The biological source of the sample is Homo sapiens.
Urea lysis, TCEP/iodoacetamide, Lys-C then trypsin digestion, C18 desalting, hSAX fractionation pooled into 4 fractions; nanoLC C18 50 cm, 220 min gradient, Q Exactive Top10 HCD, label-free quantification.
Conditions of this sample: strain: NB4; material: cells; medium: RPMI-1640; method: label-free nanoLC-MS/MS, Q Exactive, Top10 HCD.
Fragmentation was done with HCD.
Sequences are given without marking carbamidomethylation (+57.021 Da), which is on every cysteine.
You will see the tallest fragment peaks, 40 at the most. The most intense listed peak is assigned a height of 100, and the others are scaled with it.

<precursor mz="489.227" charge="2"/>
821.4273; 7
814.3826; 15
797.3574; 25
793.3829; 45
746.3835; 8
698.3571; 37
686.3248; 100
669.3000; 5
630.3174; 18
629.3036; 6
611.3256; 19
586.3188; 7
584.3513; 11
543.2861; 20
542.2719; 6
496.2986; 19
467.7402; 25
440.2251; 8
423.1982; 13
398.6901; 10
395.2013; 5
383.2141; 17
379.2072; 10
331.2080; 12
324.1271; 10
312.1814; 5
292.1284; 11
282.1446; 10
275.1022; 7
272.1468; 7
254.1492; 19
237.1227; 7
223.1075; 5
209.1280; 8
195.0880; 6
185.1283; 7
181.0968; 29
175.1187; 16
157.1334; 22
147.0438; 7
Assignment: YQGSYGFR
Certainty: 99%
Elemental formula: C45H60N12O13
Intensity explained: 34%
Neutral mass: 976.439 Da
Peak annotations: 175.1187 (y1+), 275.1022 (b2-NH3+), 292.1284 (b2+), 379.2072 (y3+), 398.6901 (y7-H2O++), 542.2719 (y4+), 629.3036 (y5+), 669.3000 (y6-NH3+), 686.3248 (y6+), 797.3574 (y7-NH3+), 814.3826 (y7+)